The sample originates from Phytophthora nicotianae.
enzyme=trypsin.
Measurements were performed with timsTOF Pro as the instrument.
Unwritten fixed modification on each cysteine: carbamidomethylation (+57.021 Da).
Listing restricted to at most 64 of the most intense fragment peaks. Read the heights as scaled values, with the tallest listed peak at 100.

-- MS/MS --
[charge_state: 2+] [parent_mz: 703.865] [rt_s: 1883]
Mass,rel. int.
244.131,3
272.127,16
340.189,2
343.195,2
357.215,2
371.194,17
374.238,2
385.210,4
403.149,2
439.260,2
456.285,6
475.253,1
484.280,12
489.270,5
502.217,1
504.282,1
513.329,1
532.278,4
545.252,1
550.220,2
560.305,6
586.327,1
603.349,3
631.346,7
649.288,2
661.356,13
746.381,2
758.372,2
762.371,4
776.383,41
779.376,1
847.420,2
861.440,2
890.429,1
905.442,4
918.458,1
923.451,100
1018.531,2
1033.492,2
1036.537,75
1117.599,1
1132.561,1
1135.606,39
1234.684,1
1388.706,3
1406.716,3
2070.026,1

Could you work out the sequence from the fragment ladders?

Precursor m/z 703.865 at 2+ works out to 1405.715 Da neutral mass.

From the C-terminus, the y series, with water plus one proton (19.018) as its origin:
y? 374.238: +355.220 = a gap of unknown composition
y? 489.270: +115.032 = D
y? 560.305: +71.035 = A
y? 661.356: +101.051 = T
y? 776.383: +115.027 = D
y? 923.451: +147.068 = F
y? 1036.537: +113.086 = L/I
y? 1135.606: +99.069 = V
y? 1234.684: +99.078 = V
Step from the last y ion to MH+: 172.04 = a gap, perhaps D + G

Beginning at a proton (1.007), read the b ions from the N-terminus:
b? 272.127: +271.120 = a gap, perhaps D + R
b? 371.194: +99.067 = V
b? 484.280: +113.086 = L/I
b? 631.346: +147.066 = F
b? 746.381: +115.035 = D
b? 847.420: +101.039 = T
b? 918.458: +71.038 = A
b? 1033.492: +115.034 = D
b? 1132.561: +99.069 = V
From: last b ion; to: whole peptide (MH+ - H2O); difference: 256.15 = a gap, perhaps K + Q

Reading, N- to C-terminus: [172.04 Da]VVLFDTADV[256.15 Da] (unresolved stretches are given as masses). Read L as L or I.

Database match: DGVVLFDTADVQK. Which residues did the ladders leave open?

- DG: calculated 172.048, observed 172.04
- QK: calculated 256.154, observed 256.15
The peptide's calculated mass is 1405.709 Da.

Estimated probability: 99%
Marked peaks: 244.131 a3; 272.127 b3; 357.215 y3-NH3; 371.194 b4; 374.238 y3; 403.149 int(DTAD); 456.285 a5; 484.280 b5; 489.270 y4; 560.305 y5; 603.349 a6; 631.346 b6; 661.356 y6; 746.381 b7; 758.372 y7-H2O; 776.383 y7; 847.420 b8; 905.442 y8-H2O; 918.458 b9; 923.451 y8; 1018.531 y9-H2O; 1033.492 b10; 1036.537 y9; 1117.599 y10-H2O; 1132.561 b11; 1135.606 y10; 1234.684 y11; 1406.716 p